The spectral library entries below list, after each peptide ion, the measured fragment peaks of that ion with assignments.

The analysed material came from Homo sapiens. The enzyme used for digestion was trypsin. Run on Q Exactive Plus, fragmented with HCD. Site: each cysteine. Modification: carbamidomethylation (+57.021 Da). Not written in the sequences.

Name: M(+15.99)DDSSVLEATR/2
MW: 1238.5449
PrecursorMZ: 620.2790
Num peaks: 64
101.071 9
102.055 14 Imm-E
110.071 35
112.087 8 Imm-R-17
115.050 10
115.087 10
116.071 10
120.081 34
127.087 8
129.102 56
130.086 13
136.076 28
147.113 24
157.061 8
157.134 53
158.092 12 y1-17
175.119 60 y1
185.128 15
187.108 9 int SV
191.085 8
197.128 8
199.071 25 b2-64
199.107 8
201.123 48
203.067 8 int DS
217.064 23
221.128 17
223.156 11
227.101 8
245.079 9
251.149 8
263.069 44 b2
276.167 11 y2
289.161 21
296.087 12
314.098 19 b3-64
330.180 8 y3-17
347.203 44 y3
359.202 11
360.084 8 b3-18
378.096 29 b3
409.209 10
465.128 10 b4
476.246 50 y4
504.275 8
505.281 21
533.228 8
589.330 100 y5
602.293 10
603.280 7
676.352 8
688.399 48 y6
743.371 8
767.332 24
775.430 72 y7
831.306 8
849.307 9
862.462 82 y8
939.381 20
977.489 52 y9
992.427 11
1054.402 26
1092.517 27 y10
1102.501 24
Reliability: firm